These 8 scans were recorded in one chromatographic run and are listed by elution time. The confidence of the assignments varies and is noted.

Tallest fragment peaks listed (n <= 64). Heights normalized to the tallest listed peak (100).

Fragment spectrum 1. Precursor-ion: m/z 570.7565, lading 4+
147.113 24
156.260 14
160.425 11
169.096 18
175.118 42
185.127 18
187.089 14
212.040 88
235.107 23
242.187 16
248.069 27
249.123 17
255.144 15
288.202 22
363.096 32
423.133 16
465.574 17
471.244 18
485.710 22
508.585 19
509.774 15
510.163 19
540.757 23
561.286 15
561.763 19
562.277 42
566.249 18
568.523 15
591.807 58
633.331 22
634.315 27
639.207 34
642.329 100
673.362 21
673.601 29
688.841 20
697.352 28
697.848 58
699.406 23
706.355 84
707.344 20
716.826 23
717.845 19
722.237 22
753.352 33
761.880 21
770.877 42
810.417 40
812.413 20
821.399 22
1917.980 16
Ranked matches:
  SC[Carbamidomethyl]DFETEQTC[Carbamidomethyl]VLHSPE[Carbamidomethyl]KR [possible, 45%]
  SC[Carbamidomethyl]DFETEQTC[Carbamidomethyl]VLHSPEK[Carbamidomethyl]R [unlikely, 20%]
  SC[Carbamidomethyl]DFETEQTC[Carbamidomethyl]VLH[Carbamidomethyl]SPEKR [unlikely, 5%]
  something else [unlikely, 30%]
Explained peaks (first sequence): y1 175.12, y5 673.36, y6 810.42, y9++ 591.81, y10++ 642.33, y11++ 706.36, y11+++ 471.24, y12++ 770.88, y13++ 821.40, b2 248.07, b3 363.10, b4 510.16, b5 639.21, y10-H2O++ 633.33, y11-H2O++ 697.35, y11-NH3++ 697.85, y12-H2O++ 761.88, b6-H2O 722.24, parent-H2O++++ 566.25, internal C[Carbamidomethyl]DF 423.13

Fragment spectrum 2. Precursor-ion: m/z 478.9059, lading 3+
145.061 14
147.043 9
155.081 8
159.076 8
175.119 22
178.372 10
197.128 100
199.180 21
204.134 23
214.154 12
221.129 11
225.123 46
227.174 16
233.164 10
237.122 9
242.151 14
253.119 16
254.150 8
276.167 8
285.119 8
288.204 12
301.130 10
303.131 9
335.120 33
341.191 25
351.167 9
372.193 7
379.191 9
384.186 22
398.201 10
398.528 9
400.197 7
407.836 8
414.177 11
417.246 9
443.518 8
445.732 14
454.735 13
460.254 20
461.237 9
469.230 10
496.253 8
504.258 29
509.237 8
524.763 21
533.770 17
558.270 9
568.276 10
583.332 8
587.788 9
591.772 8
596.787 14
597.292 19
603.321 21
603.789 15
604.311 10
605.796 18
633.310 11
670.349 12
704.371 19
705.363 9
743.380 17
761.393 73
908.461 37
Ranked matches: unidentified

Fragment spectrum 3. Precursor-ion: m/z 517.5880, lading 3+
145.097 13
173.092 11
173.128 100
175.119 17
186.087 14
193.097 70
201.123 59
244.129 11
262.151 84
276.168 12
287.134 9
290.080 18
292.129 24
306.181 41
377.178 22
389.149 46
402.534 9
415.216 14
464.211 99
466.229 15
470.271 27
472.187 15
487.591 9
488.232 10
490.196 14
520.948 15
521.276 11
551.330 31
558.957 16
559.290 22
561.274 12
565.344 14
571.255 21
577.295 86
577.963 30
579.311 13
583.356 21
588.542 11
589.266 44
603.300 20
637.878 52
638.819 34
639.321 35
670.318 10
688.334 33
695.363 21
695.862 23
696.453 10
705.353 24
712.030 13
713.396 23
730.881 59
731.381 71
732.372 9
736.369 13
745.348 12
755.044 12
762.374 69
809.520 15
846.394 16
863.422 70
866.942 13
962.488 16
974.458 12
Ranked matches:
  [Carbamyl]-TVVDMVTGQLSDSR [unlikely, 30%]
  something else [likely, 70%]
Explained peaks: y1 175.12, y2 262.15, y3 377.18, y4 464.21, y5 577.30, y6 705.35, y7 762.37, y8 863.42, y9 962.49, b2 244.13, b5 589.27, b6 688.33, b9 974.46, y7-NH3 745.35, b5-H2O 571.26, b6-H2O 670.32, a5 561.27, internal TGQ 287.13

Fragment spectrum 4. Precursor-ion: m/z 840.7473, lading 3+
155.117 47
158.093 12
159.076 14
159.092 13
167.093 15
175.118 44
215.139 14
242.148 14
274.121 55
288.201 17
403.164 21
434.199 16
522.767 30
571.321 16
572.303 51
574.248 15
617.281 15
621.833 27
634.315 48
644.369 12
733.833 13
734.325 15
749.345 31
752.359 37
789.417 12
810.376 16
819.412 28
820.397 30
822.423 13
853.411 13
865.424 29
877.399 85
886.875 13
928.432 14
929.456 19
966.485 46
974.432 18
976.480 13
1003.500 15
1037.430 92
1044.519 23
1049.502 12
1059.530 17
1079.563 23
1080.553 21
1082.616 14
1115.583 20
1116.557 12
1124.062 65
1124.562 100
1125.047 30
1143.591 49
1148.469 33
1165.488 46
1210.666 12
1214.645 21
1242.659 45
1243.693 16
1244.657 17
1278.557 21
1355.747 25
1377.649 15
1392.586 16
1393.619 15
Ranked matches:
  [Carbamyl]-VMEIFRPGAVVLQC[Carbamidomethyl]GADSLSGDR [possible, 55%]
  something else [possible, 45%]
Explained peaks: y1 175.12, y4 434.20, y6 634.32, y7 749.35, y9 877.40, y10 1037.43, y11 1165.49, y12 1278.56, y13 1377.65, y18++ 929.46, y20++ 1059.53, y21++ 1124.06, b2 274.12, b3 403.16, b6 819.41, b9 1044.52, b9++ 522.77, b10 1143.59, b10++ 572.30, b11 1242.66, b11++ 621.83, b12 1355.75, b14++ 822.42, y1-NH3 158.09, y6-NH3 617.28, y11-NH3 1148.47, y11-H2O++ 574.25, internal LQ 242.15, y21++ isotope 1124.56

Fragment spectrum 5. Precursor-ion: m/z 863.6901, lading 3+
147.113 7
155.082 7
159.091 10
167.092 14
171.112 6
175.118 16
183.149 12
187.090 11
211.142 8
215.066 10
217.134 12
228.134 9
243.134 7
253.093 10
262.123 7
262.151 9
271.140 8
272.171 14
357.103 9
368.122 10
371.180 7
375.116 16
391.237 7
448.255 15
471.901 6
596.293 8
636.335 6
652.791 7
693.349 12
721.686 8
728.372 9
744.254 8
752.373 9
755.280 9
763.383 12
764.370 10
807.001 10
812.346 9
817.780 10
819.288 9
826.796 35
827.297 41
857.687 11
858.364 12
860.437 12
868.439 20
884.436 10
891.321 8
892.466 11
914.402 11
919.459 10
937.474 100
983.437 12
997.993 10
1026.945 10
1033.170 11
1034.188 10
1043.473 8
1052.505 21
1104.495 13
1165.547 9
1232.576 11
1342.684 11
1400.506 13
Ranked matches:
  [Carbamidomethyl]-DSDYSHGFGFDDHDPFGSTGPFK [possible, 50%]
  DSD[Carbamidomethyl]YSHGFGFDDHDPFGSTGPFK [unlikely, 10%]
  D[Carbamidomethyl]SDYSHGFGFDDHDPFGSTGPFK [unlikely, 10%]
  something else [unlikely, 30%]
Explained peaks (first sequence): y1 147.11, y3 391.24, y4 448.26, y6 636.34, y7 693.35, y9 937.47, y10 1052.51, y12++ 652.79, y15++ 812.35, y17++ 914.40, b3 375.12, b7 819.29, b12 1400.51, b14++ 826.80, y9-H2O 919.46, b3-H2O 357.10, b6-H2O 744.25, b14-H2O++ 817.78, parent-H2O+++ 857.69, internal DDH 368.12, b14++ isotope 827.30

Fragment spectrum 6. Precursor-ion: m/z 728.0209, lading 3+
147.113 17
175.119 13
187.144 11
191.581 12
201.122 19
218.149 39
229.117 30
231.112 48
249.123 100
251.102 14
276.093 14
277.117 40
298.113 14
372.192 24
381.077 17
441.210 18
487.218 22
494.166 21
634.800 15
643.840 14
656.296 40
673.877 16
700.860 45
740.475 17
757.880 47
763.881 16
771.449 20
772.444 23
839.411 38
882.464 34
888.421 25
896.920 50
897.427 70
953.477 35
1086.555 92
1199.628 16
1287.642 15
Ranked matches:
  EFLDYNNSIGFIIH[Carbamidomethyl]EDAK [possible, 60%]
  EFLDYNNSIGFIIHE[Carbamidomethyl]DAK [unlikely, 15%]
  something else [unlikely, 25%]
Explained peaks (first sequence): y1 147.11, y2 218.15, y5 656.30, y7 882.46, y9 1086.56, y10 1199.63, y11++ 643.84, y12++ 700.86, y13++ 757.88, y14++ 839.41, y15++ 896.92, b2 277.12, y2-NH3 201.12, y15-NH3++ 888.42, b3-H2O 372.19, b4-H2O 487.22, a2 249.12, internal LD 229.12, y15++ isotope 897.43

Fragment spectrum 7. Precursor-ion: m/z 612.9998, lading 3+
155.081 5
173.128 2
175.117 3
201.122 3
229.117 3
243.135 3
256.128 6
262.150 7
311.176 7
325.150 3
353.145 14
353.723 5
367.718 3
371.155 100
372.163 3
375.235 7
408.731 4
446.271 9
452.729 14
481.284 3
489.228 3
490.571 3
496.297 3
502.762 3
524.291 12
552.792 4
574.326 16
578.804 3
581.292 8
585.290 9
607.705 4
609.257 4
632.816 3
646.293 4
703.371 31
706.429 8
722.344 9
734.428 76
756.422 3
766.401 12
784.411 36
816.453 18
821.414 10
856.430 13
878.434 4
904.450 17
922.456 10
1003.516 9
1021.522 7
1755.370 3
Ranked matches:
  STHPE[Carbamidomethyl]LVTVIEQALSR [possible, 50%]
  STH[Carbamidomethyl]PELVTVIEQALSR [unlikely, 20%]
  something else [unlikely, 30%]
Explained peaks (first sequence): y1 175.12, y2 262.15, y3 375.24, y4 446.27, y5 574.33, y6 703.37, y7 816.45, y7++ 408.73, y13++ 756.42, b5 609.26, b6 722.34, b7 821.41, b8 922.46, b9 1021.52, b8-H2O 904.45, b8-H2O++ 452.73, b9-H2O 1003.52

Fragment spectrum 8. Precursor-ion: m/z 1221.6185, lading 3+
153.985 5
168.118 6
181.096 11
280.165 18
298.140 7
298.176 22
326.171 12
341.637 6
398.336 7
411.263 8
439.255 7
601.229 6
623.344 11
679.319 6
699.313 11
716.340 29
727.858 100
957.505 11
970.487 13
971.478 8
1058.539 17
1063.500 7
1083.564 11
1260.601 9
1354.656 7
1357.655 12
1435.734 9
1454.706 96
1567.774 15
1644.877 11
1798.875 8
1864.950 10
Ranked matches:
  [Carbamyl]-MQIGSGVPYSPLSPLDIPTVIPPSDTPQSEVLER [unlikely, 30%]
  something else [likely, 70%]
Explained peaks: y8 957.51, y9 1058.54, y11 1260.60, y12 1357.66, y13 1454.71, y13++ 727.86, y14 1567.77, y17 1864.95, b7 716.34, b10 1063.50, b17 1798.88, b7-NH3 699.31, internal SPL-H2O 280.17, internal SPL 298.18, internal PLD 326.17, internal PLDI 439.26

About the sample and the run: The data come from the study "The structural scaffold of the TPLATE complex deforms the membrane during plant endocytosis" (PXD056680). Sample source (organism): Arabidopsis thaliana. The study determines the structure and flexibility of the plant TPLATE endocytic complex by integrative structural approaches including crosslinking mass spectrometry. Purified TPLATE complex crosslinked with DSSO in solution, reduced, alkylated, Trypsin/LysC digested; nanoLC on 50 cm μPAC C18 column, Orbitrap Fusion Lumos data-dependent acquisition with stepped HCD. Digest: trypsin.